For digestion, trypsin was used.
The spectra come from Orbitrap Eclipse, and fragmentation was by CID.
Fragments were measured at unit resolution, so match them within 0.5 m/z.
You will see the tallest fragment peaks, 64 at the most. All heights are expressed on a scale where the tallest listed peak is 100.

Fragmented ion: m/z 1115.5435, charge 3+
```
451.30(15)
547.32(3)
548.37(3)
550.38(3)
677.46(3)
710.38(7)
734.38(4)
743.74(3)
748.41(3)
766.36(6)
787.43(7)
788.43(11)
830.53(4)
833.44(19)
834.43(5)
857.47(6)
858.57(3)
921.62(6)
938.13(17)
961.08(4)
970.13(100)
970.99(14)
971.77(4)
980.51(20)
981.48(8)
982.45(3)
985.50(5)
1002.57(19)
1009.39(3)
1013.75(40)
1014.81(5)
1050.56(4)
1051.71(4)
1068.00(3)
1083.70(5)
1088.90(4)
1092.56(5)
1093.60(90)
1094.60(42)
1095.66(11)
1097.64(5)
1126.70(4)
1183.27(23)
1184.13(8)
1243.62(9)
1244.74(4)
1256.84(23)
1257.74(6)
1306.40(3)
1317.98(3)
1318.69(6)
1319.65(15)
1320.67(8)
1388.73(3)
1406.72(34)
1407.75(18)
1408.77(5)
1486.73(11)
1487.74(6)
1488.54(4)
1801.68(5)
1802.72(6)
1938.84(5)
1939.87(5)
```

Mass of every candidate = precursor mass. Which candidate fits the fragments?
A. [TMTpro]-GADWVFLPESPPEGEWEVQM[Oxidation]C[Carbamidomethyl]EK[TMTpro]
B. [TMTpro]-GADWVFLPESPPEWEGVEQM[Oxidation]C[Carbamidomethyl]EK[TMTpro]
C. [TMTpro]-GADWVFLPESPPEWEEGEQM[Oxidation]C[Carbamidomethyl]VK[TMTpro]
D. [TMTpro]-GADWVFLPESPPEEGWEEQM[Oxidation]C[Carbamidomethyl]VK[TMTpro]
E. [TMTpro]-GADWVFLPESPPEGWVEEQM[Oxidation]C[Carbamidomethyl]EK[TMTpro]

D = [TMTpro]-GADWVFLPESPPEEGWEEQM[Oxidation]C[Carbamidomethyl]VK[TMTpro]. Matched b and y ion counts: 17 for A, 17 for B, 20 for C, 23 for D and 16 for E.

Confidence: secure
Peaks accounted for:
y1 451.30
b3 548.37
y2 550.38
y3 710.38
b4 734.38
b5 833.44
b5 M+1 834.43
y4 857.47
y4 M+1 858.57
y13-H2O²⁺ 961.08
y13²⁺ 970.13
b6 980.51
b6 M+1 981.48
y5 985.50
y14²⁺ 1013.75
b7 1093.60
b7 M+1 1094.60
y16²⁺ 1126.70
y17²⁺ 1183.27
y7 1243.62
y18²⁺ 1256.84
y19²⁺ 1306.40
b9 1319.65
b9 M+1 1320.67
b10-H2O 1388.73
b10 1406.72
b10 M+1 1407.75
y9 1486.73
y9 M+1 1487.74
y13 1938.84
y13 M+1 1939.87